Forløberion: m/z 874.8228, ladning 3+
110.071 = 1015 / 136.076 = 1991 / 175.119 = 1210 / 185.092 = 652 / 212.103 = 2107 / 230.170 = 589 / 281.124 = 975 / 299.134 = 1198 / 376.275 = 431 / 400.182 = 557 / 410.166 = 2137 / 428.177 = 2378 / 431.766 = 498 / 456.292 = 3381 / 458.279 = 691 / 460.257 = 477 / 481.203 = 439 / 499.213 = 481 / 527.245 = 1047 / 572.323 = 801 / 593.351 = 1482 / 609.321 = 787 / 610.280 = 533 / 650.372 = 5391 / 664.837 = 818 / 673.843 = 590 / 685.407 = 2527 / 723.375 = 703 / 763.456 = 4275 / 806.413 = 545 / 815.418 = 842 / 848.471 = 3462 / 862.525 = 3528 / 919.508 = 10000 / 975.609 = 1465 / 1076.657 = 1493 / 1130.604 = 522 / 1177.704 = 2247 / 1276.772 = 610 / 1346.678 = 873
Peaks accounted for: 175.119 = y1 +R, 456.292 = y4 +PAI, 593.351 = y5 +H, 650.372 = y6 +G, 763.456 = y7 +L, 862.525 = y8 +V, 431.766 = y8(2+), 975.609 = y9 +L, 1076.657 = y10 +T, 1177.704 = y11 +T, 1276.772 = y12 +V, 458.279 = b2 +(+229.16)-LD, 572.323 = b3 +N, 685.407 = b4 +I, 848.471 = b5 +Y, 919.508 = b6 +A, 1130.604 = b8 +PN, 1346.678 = b10 +SE, 212.103 = PN internal, 281.124 = PNS-H2O internal, 299.134 = PNS internal, 428.177 = PNSE internal, 527.245 = PNSEV internal, 110.071 = immonium H, 136.076 = immonium Y, 230.170 = tag ion
Match: (+229.16)-LDNIYAPNSEVTTLVLGHPAIR 0.99
Mods: a TMT 6/10/11-plex tag on the N-terminus; Molecular formula: C115[13C]4H193N30[15N]O35; Precursor error: +3.3 ppm; Matched intensity: 85%; Cleavages seen: 16 of 21; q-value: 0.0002; Stretches of unproven order: L1-D2, P7-N8, S9-E10, P19-I21

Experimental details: Sample from Oceanidesulfovibrio marinus. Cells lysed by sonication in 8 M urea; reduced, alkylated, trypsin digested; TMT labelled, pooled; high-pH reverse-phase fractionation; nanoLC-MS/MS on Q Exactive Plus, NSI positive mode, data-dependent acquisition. Recorded for this sample: run type: fraction series; strain: CS1; material: cells. Protein digestion was performed with trypsin. How were the spectra acquired? On Q Exactive Plus, using HCD.